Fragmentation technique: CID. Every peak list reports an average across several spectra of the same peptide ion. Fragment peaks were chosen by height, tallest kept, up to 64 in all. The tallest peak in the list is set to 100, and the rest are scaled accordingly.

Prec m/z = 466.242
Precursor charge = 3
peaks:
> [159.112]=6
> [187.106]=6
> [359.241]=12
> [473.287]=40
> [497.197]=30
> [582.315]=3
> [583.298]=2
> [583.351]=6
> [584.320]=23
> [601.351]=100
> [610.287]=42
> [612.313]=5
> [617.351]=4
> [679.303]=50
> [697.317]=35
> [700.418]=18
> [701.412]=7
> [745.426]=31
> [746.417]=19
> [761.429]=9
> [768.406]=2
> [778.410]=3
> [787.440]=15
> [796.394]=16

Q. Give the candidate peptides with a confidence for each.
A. HNMGGLSVQNALR (99%)

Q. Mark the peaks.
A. internal-SV-CO at 159.112, internal-SV at 187.106, y3 at 359.241, y4 at 473.287, b5 at 497.197, y5-NH3 at 584.320, y5 at 601.351, b6 at 610.287, b7-H2O at 679.303, b7 at 697.317, y6 at 700.418, y6 isotope at 701.412, y7 at 787.440, b8 at 796.394